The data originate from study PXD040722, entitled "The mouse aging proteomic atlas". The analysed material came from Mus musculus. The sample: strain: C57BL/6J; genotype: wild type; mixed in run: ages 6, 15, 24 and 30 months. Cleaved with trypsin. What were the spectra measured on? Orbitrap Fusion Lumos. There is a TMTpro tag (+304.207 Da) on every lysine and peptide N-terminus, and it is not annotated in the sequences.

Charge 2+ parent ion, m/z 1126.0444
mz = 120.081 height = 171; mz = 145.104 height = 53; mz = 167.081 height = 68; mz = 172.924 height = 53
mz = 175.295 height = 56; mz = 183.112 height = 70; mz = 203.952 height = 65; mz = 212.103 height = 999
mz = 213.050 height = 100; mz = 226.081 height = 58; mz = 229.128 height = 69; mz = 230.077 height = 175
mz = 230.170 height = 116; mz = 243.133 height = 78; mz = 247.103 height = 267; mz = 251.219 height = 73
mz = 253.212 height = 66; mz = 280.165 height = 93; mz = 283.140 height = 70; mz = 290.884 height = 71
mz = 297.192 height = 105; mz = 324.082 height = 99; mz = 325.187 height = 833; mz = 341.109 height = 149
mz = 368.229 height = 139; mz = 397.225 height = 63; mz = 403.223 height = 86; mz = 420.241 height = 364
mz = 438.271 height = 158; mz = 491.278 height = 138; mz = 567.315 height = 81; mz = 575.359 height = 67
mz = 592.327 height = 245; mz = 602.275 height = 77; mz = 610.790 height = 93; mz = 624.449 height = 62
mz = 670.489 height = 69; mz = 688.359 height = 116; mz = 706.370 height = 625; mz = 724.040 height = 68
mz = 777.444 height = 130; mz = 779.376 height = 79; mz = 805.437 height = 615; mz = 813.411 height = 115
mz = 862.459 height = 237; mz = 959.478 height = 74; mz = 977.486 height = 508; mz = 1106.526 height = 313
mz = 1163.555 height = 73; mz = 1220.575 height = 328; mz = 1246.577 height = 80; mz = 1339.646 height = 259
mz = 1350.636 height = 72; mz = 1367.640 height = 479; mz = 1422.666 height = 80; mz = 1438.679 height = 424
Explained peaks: 120.081 [Imm-F], 212.103 [int PN], 230.077 [y2-17], 243.133 [int LE], 247.103 [y2], 283.140 [int APN], 325.187 [int PNI], 420.241 [b1], 438.271 [int PNIL], 491.278 [b2], 567.315 [int PNILE], 592.327 [b3], 688.359 [b4-18], 706.370 [b4], 777.444 [a5], 805.437 [b5], 813.411 [y7], 862.459 [b6], 959.478 [b7-18], 977.486 [b7], 1106.526 [b8], 1163.555 [b9], 1220.575 [b10], 1339.646 [a11], 1367.640 [b11], 1438.679 [b12]
Proposed sequence: DATNVGDEGGFAPNILENN 0.99
PTMs: only the fixed ones; Calculated monoisotopic mass: 2250.0725 Da; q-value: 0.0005; Protein match: Beta-enolase (Eno3, P21550); Observed mass: 2250.074 Da; Cleavage: one end was not made by the enzyme; Order not shown by the fragments: P13-E17